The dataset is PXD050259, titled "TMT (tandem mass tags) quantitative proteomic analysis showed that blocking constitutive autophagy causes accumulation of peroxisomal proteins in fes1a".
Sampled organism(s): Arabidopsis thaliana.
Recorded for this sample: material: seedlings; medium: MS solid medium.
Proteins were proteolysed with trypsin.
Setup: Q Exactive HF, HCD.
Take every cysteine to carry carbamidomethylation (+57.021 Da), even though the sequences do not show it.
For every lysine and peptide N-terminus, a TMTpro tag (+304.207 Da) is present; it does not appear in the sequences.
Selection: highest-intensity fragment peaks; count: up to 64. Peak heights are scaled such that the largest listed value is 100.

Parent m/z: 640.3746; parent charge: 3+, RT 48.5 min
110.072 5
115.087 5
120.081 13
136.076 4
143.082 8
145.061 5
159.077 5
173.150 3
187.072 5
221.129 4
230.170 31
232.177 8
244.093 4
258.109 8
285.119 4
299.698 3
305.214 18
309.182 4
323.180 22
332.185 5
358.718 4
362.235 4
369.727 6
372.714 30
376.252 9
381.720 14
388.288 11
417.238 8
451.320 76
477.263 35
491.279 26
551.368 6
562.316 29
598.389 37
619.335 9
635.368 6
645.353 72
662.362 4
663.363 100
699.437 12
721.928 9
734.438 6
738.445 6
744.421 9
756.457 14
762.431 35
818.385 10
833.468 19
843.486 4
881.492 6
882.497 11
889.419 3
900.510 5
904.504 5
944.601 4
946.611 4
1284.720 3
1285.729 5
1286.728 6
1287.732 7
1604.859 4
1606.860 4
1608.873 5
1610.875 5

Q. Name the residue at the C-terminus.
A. Lysine, written K.

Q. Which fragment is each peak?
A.
* 451.32 = y1+ +K
* 551.37 = y4++ +AFK
* 721.93 = y7++ +PED
* 362.24 = b1+ +G
* 477.26 = b2+ +D
* 818.39 = b5+ +PED
* 889.42 = b6+ +A
* 120.08 = Imm-F
* 305.21 = cleaved tag

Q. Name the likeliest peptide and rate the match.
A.
- GDPEDAFKK	90%
- GDPEDAKFK	5%
Further peaks fit a co-eluting peptide: ADATVAADGSGTFK, 3+, precursor 640.35. Ions: b2+ 491.28, b3+ 562.32, y2+ 598.39, b4+ 663.36, y3+ 699.44, y4+ 756.46, b5+ 762.43, b6+ 833.47, y5+ 843.49, y6+ 900.51, b7+ 904.50